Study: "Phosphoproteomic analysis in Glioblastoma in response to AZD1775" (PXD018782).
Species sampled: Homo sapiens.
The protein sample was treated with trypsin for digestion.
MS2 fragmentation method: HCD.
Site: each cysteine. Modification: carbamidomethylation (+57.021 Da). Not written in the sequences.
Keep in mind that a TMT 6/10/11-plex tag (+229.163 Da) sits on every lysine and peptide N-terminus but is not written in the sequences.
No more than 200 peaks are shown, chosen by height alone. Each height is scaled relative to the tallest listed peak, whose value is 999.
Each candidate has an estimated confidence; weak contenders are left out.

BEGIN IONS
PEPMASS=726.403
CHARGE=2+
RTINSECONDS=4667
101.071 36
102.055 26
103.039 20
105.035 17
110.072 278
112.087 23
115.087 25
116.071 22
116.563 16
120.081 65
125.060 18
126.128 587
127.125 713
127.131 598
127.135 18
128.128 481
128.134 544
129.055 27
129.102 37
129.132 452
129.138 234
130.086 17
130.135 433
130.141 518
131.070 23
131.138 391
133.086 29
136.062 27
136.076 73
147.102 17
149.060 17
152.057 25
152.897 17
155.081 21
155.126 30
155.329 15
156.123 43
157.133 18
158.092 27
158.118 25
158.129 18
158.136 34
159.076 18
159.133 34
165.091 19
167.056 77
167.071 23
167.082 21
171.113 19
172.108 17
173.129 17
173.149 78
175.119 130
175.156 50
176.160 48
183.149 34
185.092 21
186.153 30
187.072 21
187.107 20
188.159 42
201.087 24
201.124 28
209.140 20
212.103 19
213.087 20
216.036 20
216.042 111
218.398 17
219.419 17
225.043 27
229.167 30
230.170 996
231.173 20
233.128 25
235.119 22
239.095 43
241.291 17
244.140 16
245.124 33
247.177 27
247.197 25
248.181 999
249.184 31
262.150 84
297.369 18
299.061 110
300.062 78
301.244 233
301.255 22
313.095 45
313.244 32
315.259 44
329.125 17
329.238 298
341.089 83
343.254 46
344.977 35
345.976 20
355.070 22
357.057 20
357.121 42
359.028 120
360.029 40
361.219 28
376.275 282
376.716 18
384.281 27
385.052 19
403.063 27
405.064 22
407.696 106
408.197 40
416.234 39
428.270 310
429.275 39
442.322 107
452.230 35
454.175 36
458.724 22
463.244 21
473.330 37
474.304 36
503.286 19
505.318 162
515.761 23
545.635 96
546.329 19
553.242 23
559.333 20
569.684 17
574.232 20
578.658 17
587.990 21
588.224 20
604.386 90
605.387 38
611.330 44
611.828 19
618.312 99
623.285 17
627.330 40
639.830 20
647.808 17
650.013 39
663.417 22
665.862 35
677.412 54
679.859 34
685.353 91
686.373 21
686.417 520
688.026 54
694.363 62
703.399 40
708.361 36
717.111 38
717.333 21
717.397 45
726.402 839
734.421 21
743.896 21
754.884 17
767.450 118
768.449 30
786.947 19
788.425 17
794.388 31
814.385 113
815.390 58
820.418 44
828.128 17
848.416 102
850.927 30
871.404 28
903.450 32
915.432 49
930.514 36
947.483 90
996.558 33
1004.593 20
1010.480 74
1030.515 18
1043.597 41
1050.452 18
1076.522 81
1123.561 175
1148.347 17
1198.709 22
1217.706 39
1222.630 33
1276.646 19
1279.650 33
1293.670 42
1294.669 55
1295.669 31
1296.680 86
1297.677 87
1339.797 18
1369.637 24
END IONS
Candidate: VLY(ph)YVEK
Assignment confidence: high
Molecular formula: C61[13C]8H109N10[15N]2O19P
Theoretical neutral mass: 1450.7879 Da
Taxon: Homo sapiens
Measured neutral mass: 1450.791 Da
Order not shown by the fragments: none
Identified fragments: 230.170 intact tag, 726.402 p^2, 127.125 reporter ion, 127.131 reporter ion, 126.128 reporter ion, 128.134 reporter ion, 130.141 reporter ion, 128.128 reporter ion, 129.132 reporter ion, 130.135 reporter ion, 131.138 reporter ion, 329.238 b1, 376.275 y1, 129.138 reporter ion, 301.244 a1, 1123.561 y6, 505.318 y2, 767.450 y4, 216.042 imm. Y(ph), 442.322 b2, 848.416 b4, 685.353 b3, 947.483 b5, 604.386 y3, 1076.522 b6, 1010.480 y5, 136.076 imm. Y, 677.412 p-H3PO4^2, 717.397 p-H2O^2, 820.418 a4, 605.387 y3 isotope, 768.449 y4 isotope, 102.055 imm. E, 231.173 intact tag isotope, 127.135 reporter ion